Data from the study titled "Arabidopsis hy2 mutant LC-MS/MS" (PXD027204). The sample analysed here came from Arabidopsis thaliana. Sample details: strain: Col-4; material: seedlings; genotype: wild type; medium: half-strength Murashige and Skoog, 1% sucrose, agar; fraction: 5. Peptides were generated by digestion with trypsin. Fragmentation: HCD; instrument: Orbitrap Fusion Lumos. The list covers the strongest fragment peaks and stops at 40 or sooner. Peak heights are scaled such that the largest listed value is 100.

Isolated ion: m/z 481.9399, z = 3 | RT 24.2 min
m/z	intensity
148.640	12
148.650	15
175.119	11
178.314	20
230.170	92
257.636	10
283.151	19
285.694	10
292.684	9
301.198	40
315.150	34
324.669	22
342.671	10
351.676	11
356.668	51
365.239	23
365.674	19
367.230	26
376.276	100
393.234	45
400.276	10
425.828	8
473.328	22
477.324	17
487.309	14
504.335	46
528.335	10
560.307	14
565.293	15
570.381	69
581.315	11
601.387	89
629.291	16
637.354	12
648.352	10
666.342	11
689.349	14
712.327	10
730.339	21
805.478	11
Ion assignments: 376.276: y1+ +K(+229.16) | 504.335: y2+ +Q | 601.387: y3+ +P | 301.198: y3++ | 367.230: b1+ +(+229.16)-H | 257.636: b2++ +M(+15.99) | 629.291: b3+ +D | 315.150: b3++ | 730.339: b4+ +T | 365.674: b4++ | 487.309: y2-NH3+ | 292.684: y3-NH3++ | 565.293: b3-CH4SO+ | 666.342: b4-CH4SO+ | 712.327: b4-H2O+ | 356.668: b4-H2O++ | 230.170: tag ion
Best candidate: (+229.16)-HM(+15.99)DTLPQK(+229.16) - firm, 99%
Modified residues: a TMT 6/10/11-plex tag on the N-terminus, oxidation on M2 and a TMT 6/10/11-plex tag on K8
Molecular formula: C57[13C]8H108N14[15N]2O18S
Error: +1.5 ppm
Share of listed intensity explained: 60%
Cleavages seen: 7 of 7
Protein match: Adenylosuccinate synthetase, chloroplastic (PURA, Q96529)
Position in protein: 219-226
Species: Arabidopsis thaliana
Residues the ladder does not order: none